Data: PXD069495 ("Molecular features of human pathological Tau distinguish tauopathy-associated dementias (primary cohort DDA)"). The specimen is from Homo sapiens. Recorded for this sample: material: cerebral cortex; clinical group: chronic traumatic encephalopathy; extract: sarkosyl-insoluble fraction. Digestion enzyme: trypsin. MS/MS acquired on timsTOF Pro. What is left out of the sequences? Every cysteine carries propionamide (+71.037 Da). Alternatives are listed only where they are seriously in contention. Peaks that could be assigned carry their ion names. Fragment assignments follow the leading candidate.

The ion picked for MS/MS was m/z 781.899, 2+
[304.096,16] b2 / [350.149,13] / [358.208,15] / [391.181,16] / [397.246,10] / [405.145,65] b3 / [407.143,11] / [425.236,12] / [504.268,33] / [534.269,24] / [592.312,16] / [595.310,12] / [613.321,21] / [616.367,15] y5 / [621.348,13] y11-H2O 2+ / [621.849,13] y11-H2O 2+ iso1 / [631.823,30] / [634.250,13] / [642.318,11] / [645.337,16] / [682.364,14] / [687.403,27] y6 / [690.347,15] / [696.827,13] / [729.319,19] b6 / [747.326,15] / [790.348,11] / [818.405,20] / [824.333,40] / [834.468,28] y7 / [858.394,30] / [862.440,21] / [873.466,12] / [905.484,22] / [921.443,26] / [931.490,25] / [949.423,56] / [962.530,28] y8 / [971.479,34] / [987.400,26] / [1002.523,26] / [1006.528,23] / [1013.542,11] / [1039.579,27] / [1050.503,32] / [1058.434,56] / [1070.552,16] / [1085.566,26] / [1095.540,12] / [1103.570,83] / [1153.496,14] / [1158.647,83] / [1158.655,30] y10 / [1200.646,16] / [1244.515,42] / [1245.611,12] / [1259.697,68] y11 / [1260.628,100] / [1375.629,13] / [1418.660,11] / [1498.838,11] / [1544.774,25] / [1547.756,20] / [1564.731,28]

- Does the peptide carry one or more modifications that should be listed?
  No modification to report.

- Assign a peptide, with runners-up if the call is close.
  CETPVQFANIELK
Confidence in the match: 99%

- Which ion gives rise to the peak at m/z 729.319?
  At m/z 729.319: b6, corresponding to the first 6 residues (CETPVQ), charge 1+.

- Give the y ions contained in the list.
  y5, y6, y7, y8, y10 and y11.